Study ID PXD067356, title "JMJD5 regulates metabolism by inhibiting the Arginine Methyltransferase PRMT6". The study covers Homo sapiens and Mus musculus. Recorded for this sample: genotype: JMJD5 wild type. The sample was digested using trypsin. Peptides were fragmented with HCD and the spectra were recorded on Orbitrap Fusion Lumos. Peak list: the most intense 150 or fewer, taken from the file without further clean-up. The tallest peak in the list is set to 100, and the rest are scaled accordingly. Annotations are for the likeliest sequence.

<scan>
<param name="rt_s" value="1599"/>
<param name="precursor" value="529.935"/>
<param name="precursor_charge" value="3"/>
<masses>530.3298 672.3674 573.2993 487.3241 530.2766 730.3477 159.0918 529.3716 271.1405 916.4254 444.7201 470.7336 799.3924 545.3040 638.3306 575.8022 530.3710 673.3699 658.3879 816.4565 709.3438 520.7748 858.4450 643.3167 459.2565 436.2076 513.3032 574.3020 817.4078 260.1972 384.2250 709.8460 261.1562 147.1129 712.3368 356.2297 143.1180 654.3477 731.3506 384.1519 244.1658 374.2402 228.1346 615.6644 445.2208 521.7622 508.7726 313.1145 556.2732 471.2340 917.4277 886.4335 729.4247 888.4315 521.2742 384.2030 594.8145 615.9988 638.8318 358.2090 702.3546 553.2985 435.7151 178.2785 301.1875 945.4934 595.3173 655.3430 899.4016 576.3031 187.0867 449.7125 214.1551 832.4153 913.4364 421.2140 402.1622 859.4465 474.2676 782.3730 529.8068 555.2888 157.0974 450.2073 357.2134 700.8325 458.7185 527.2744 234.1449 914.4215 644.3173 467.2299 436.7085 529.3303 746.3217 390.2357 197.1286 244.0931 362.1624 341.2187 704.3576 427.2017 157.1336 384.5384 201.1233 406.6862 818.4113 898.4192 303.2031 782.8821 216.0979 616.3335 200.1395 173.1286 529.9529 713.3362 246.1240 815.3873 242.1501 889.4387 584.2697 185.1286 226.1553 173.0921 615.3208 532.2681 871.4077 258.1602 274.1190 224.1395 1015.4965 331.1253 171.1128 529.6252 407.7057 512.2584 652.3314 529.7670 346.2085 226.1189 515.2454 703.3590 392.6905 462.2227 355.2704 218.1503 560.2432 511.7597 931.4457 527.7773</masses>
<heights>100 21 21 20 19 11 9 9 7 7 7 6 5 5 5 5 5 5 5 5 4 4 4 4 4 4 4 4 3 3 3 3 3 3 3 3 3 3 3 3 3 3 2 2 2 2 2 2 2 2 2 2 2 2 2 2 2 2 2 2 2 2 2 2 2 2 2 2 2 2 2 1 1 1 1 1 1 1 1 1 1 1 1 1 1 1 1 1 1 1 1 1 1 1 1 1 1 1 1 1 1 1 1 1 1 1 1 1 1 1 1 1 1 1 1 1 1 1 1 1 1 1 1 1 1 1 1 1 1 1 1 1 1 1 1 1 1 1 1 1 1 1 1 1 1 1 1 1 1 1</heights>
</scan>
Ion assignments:
y1 +K	147.1129
y2 +P	244.1658
y3 +G	301.1875
y4 +G	358.2090
y5 +T	459.2565
y6 +N	573.2993
y7 +V	672.3674
y8 +W	858.4450
y13(2+)	709.3438
b2 +GL	171.1128
b6	643.3167
b7 +S	730.3477
b8 +W	916.4254
b8(2+)	458.7185
b9 +V	1015.4965
y2-H2O	226.1553
y6-H2O	555.2888
y6-NH3	556.2732
y7-NH3	655.3430
y8-NH3(2+)	421.2140
y13-NH3(2+)	700.8325
b7-H2O	712.3368
b8-H2O	898.4192
b8-NH3	899.4016
b8-H2O(2+)	449.7125
b8-NH3(2+)	450.2073
a2	143.1180
a6	615.3208
a7	702.3546
a8	888.4315
NT internal	216.0979
SW-CO internal	246.1240
SW internal	274.1190
immonium W	159.0918
y6+i	574.3020
b6+i	644.3173
y7+i	673.3699
a7+i	703.3590
y13(2+)+i	709.8460
b7-H2O+i	713.3362
b7+i	731.3506
y8+i	859.4465
a8+i	889.4387
b8+i	917.4277
Potential peptides:
#1 GLDRSNSWVNTGGPK: 99%
Mods: none
Elemental formula: C67H106N22O23
Theoretical neutral mass: 1586.7801 Da
Share of listed intensity explained: 30%
Bonds covered: 10 of 14
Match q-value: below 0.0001
Species: Homo sapiens
Probable co-eluting peptide: QLYTYGVSK (2+, m/z 529.78): y2 234.1449, b2 242.1501, y4 390.2357, y5 553.2985, y6 654.3477, y7 817.4078